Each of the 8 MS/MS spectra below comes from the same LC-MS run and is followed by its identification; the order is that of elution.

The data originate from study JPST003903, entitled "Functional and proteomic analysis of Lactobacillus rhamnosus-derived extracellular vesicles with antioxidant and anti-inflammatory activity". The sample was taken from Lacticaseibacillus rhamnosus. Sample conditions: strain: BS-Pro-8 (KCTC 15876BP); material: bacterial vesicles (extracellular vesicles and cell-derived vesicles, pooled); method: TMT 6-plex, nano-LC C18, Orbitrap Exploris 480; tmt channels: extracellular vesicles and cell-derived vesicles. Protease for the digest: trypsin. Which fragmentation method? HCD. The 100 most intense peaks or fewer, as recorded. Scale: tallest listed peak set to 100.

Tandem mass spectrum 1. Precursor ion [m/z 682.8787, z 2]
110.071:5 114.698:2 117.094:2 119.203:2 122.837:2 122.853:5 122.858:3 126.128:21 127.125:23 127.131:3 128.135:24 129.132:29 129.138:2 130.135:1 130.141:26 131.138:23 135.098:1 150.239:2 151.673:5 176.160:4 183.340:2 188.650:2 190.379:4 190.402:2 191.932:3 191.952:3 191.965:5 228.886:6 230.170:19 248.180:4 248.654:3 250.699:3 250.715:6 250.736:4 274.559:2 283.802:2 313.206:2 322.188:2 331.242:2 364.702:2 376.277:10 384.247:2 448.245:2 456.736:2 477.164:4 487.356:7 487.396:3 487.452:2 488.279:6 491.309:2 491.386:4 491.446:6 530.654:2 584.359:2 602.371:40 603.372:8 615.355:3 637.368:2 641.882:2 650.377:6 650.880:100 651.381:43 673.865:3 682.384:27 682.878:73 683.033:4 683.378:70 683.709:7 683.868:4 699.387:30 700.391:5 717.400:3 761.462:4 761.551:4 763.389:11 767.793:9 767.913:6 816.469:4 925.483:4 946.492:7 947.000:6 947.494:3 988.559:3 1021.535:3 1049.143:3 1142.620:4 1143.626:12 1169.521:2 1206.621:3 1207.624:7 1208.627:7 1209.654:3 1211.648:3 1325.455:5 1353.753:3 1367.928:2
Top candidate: (tmt)-M(ox)ATVDPEK(tmt) [99%]
Molecular formula: C53[13C]8H103N11[15N]2O19S; Calculated mass: 1363.7423 Da; Stretches of unproven order: P6-E7
Marked peaks: 650.880 = precursor-CH4SO++, 682.878 = precursor++, 683.378 = precursor++ 13C, 651.381 = precursor-CH4SO++ 13C, 602.371 = y3, 699.387 = y4-H2O, 129.132 = reporter, 130.141 = reporter, 128.135 = reporter, 127.125 = reporter, 131.138 = reporter, 126.128 = reporter, 230.170 = cleaved tag, 763.389 = b5, 376.277 = y1, 603.372 = y3 13C, 700.391 = y4-H2O 13C, 816.469 = y5, 925.483 = b7-CH4SO, 717.400 = y4, 988.559 = y7, 127.131 = reporter, 129.138 = reporter, 384.247 = b2-CH4SO, 448.245 = b2, 584.359 = y3-H2O, 130.135 = reporter

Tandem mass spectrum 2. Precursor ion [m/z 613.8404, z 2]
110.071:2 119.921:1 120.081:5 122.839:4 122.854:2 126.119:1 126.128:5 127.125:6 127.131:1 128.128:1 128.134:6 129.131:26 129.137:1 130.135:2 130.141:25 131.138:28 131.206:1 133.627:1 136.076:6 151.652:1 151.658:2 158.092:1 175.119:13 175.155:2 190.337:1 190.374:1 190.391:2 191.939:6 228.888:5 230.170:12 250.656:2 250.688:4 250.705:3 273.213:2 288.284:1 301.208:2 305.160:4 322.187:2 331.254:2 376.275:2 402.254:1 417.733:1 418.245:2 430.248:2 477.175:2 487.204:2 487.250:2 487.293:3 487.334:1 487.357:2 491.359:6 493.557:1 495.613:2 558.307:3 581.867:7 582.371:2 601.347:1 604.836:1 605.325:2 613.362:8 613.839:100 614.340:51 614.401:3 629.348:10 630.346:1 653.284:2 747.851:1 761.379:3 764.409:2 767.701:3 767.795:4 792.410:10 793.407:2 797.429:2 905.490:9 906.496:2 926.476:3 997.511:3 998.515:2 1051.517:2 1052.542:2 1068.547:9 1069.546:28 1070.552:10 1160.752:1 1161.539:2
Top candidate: (tmt)-AEQAYLFR [99%]
Molecular formula: C54[13C]4H88N13[15N]O15; Calculated mass: 1225.6658 Da; Stretches of unproven order: none
Marked peaks: 613.839 = precursor++, 614.340 = precursor++ 13C, 131.138 = reporter, 129.131 = reporter, 130.141 = reporter, 175.119 = y1, 230.170 = cleaved tag, 792.410 = b5, 629.348 = b4, 905.490 = b6, 136.076 = imm. Y, 127.125 = reporter, 128.134 = reporter, 126.128 = reporter, 120.081 = imm. F, 305.160 = y2-NH3, 926.476 = y7, 558.307 = b3, 793.407 = b5 13C, 797.429 = y6, 430.248 = b2, 1052.542 = b7, 130.135 = reporter, 301.208 = b1, 418.245 = y3-NH3, 764.409 = a5, 906.496 = b6 13C, 273.213 = a1, 322.187 = y2, 605.325 = precursor-NH3++, 604.836 = precursor-H2O++, 630.346 = b4 13C, 129.137 = reporter, 601.347 = a4, 402.254 = a2, 158.092 = y1-NH3, 128.128 = reporter, 127.131 = reporter, 126.119 = reporter

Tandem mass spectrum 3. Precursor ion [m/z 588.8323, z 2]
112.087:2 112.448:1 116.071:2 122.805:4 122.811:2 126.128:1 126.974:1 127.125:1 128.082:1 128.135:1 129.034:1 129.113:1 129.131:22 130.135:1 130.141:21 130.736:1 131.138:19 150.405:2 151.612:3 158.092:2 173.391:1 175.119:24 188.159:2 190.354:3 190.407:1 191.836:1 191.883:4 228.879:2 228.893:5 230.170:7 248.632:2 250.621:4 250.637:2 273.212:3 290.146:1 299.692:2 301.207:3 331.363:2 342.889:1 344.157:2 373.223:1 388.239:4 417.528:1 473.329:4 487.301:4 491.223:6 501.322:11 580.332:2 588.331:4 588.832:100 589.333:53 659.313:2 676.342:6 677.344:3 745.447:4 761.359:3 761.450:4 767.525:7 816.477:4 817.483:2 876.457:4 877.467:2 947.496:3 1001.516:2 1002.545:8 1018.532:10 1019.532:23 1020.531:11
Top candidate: (tmt)-ASLPFAADR [99%]
Molecular formula: C50[13C]4H86N13[15N]O15; Calculated mass: 1175.6502 Da; Stretches of unproven order: P4-F5
Marked peaks: 588.832 = precursor++, 589.333 = precursor++ 13C, 175.119 = y1, 129.131 = reporter, 130.141 = reporter, 131.138 = reporter, 501.322 = b3, 1002.545 = b8, 230.170 = cleaved tag, 676.342 = y6, 388.239 = b2, 745.447 = b5, 816.477 = b6, 876.457 = y8, 473.329 = a3, 273.212 = a1, 301.207 = b1, 677.344 = y6 13C, 344.157 = y3-NH3, 659.313 = y6-NH3, 158.092 = y1-NH3, 817.483 = b6 13C, 112.087 = imm. R-NH3, 877.467 = y8 13C, 126.128 = reporter, 290.146 = y2, 127.125 = reporter, 130.135 = reporter, 128.135 = reporter, 129.113 = imm. R

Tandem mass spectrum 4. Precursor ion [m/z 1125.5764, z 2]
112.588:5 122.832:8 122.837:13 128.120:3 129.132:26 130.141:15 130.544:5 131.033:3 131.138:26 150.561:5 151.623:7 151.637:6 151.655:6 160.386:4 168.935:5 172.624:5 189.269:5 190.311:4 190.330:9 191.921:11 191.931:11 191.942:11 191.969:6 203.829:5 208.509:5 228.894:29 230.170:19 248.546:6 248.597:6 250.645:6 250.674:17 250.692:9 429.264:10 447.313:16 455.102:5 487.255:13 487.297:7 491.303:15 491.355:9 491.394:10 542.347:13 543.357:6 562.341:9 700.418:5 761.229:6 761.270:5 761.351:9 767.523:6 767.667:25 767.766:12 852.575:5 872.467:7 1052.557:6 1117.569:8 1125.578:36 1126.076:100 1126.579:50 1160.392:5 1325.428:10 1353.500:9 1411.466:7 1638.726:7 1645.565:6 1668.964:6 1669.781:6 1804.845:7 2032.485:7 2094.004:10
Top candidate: (tmt)-QAIASGDYYQAYQDAK(tmt) [90%]
Molecular formula: C95[13C]8H154N22[15N]2O32; Calculated mass: 2249.1370 Da; Stretches of unproven order: Q1-A2, A4-S5, G6-D7, Q10-Q13, A15-K16
Marked peaks: 1125.578 = precursor++, 129.132 = reporter, 131.138 = reporter, 230.170 = cleaved tag, 447.313 = y2, 130.141 = reporter, 542.347 = b3, 429.264 = b2, 562.341 = y3, 1804.845 = y14-NH3, 872.467 = b7, 1052.557 = y7, 700.418 = b5

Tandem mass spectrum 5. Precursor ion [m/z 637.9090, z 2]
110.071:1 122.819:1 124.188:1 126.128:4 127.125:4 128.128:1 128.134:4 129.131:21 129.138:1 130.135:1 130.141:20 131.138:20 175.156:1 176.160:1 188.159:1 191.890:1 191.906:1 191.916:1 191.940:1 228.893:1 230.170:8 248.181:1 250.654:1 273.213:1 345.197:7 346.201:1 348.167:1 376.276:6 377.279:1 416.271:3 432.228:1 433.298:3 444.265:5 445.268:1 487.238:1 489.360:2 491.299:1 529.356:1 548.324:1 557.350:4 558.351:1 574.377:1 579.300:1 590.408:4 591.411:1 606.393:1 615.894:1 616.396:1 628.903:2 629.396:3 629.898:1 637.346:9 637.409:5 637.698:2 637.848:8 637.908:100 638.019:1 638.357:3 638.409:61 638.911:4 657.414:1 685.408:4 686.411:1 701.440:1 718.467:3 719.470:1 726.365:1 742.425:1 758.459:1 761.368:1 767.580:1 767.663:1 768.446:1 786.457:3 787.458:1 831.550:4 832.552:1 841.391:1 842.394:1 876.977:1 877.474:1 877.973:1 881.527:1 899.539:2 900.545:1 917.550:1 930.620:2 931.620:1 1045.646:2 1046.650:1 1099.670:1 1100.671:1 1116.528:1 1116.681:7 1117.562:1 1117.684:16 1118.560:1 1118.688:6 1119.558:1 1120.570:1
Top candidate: (tmt)-DVLQTIK(tmt) [99%]
Molecular formula: C52[13C]8H105N11[15N]2O16; Calculated mass: 1273.8011 Da; Stretches of unproven order: none
Marked peaks: 637.908 = precursor++, 638.409 = precursor++ 13C, 129.131 = reporter, 130.141 = reporter, 131.138 = reporter, 230.170 = cleaved tag, 345.197 = b1, 376.276 = y1, 444.265 = b2, 831.550 = y5, 638.911 = precursor++ 13C2, 126.128 = reporter, 685.408 = b4, 127.125 = reporter, 590.408 = y3, 128.134 = reporter, 557.350 = b3, 718.467 = y4, 629.396 = precursor-NH3++, 786.457 = b5, 930.620 = y6, 489.360 = y2, 899.539 = b6, 628.903 = precursor-H2O++, 130.135 = reporter, 686.411 = b4 13C, 900.545 = b6 13C, 931.620 = y6 13C, 445.268 = b2 13C, 832.552 = y5 13C, 629.898 = precursor-NH3++ 13C, 129.138 = reporter, 377.279 = y1 13C, 881.527 = b6-H2O, 719.470 = y4 13C, 701.440 = y4-NH3, 591.411 = y3 13C, 529.356 = a3, 768.446 = b5-H2O, 657.414 = a4, 346.201 = b1 13C, 787.458 = b5 13C, 128.128 = reporter, 558.351 = b3 13C, 758.459 = a5

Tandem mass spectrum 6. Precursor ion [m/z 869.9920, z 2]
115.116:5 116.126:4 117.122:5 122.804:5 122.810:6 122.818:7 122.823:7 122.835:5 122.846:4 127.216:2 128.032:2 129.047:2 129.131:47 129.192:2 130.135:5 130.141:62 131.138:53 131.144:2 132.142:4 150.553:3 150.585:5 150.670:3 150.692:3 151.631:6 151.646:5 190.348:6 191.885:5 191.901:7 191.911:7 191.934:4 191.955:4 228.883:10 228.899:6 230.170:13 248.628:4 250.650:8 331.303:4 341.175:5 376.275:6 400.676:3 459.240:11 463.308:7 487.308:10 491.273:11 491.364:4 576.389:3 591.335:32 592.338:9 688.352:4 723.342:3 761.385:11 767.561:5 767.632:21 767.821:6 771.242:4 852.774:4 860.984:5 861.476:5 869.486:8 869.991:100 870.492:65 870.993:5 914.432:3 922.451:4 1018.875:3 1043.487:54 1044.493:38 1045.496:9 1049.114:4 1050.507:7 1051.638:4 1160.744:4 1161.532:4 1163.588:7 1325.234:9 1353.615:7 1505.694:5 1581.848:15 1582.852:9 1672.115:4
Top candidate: (tmt)-NDTQSFQIISK(tmt) [90%]
Molecular formula: C71[13C]8H129N17[15N]2O24; Calculated mass: 1737.9667 Da; Stretches of unproven order: N1-D2, T3-Q4, S5-F6
Marked peaks: 869.991 = precursor++, 870.492 = precursor++ 13C, 130.141 = reporter, 131.138 = reporter, 129.131 = reporter, 230.170 = cleaved tag, 459.240 = b2, 463.308 = y2, 1050.507 = b7, 1163.588 = b8, 376.275 = y1, 130.135 = reporter, 861.476 = precursor-NH3++, 870.993 = precursor++ 13C2, 860.984 = precursor-H2O++, 1051.638 = y7, 688.352 = b4, 922.451 = b6, 132.142 = reporter 13C, 576.389 = y3, 131.144 = reporter

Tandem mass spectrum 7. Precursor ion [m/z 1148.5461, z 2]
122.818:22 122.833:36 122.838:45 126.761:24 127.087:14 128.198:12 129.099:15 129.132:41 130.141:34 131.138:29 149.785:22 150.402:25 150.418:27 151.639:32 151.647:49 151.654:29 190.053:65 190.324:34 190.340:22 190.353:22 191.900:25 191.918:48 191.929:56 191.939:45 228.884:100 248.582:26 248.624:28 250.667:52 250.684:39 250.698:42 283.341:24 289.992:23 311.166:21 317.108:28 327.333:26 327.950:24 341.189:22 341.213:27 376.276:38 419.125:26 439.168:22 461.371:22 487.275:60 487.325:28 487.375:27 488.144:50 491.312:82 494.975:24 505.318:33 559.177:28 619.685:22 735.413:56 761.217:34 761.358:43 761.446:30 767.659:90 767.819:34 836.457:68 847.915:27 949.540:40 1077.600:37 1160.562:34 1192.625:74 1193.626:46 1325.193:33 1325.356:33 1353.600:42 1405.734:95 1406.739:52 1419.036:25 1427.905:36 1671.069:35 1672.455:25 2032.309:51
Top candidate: (ac)-M(ox)DNSASNINVDQLTTEEK(tmt) [99%]
Molecular formula: C90[13C]4H155N24[15N]O39S; Calculated mass: 2295.0739 Da; Stretches of unproven order: D2-N3, S4-I8, N9-V10, T15-E16
Marked peaks: 1405.734 = y10, 1192.625 = y8, 836.457 = y5, 190.053 = b1, 735.413 = y4, 1406.739 = y10 13C, 488.144 = b4-H2O, 1193.626 = y8 13C, 129.132 = reporter, 949.540 = y6, 376.276 = y1, 1077.600 = y7, 130.141 = reporter, 505.318 = y2, 131.138 = reporter, 317.108 = int DNS, 559.177 = b5-H2O, 419.125 = b3

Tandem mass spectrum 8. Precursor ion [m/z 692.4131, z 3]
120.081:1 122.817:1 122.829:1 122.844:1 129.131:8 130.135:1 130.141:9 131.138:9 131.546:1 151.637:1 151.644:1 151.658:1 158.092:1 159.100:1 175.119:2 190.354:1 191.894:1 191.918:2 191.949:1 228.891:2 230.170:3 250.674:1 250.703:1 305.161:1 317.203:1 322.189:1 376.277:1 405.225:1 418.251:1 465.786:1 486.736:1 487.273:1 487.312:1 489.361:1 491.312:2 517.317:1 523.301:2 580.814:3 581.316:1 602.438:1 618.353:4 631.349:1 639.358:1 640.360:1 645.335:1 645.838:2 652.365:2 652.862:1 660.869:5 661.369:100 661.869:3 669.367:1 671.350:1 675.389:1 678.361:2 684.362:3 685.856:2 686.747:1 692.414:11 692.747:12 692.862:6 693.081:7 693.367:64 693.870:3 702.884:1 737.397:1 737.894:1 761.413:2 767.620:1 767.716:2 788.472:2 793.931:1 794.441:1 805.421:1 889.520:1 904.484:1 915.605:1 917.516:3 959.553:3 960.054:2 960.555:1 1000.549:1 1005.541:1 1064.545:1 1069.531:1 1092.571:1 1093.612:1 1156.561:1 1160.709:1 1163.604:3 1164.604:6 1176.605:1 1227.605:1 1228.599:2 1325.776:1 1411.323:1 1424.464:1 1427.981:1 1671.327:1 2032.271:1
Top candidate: (tmt)-EVK(tmt)DDDELALIK(tmt) [90%]
Molecular formula: C84[13C]12H162N17[15N]3O29; Calculated mass: 2074.2130 Da; Stretches of unproven order: E1-D4, L8-A9
Marked peaks: 692.747 = precursor+++ 13C, 692.414 = precursor+++, 131.138 = reporter, 130.141 = reporter, 129.131 = reporter, 693.081 = precursor+++ 13C2, 230.170 = cleaved tag, 580.814 = b6++, 523.301 = b5++, 645.838 = b7++ 13C, 581.316 = b6++ 13C, 645.335 = b7++, 737.397 = b9++, 489.361 = y2, 376.277 = y1, 737.894 = b9++ 13C, 130.135 = reporter, 686.747 = precursor-NH3+++, 793.931 = b10++, 465.786 = b4++, 915.605 = y6, 602.438 = y3
Looks chimeric with: (tmt)-STVTGLEM(ox)FR, 2+, precursor 693.37. Ions: 175.119 = y1, 322.189 = y2, 418.251 = b2, 517.317 = b3, 675.389 = b5, 788.472 = b6, 917.516 = b7, 1064.545 = b8, 1069.531 = y9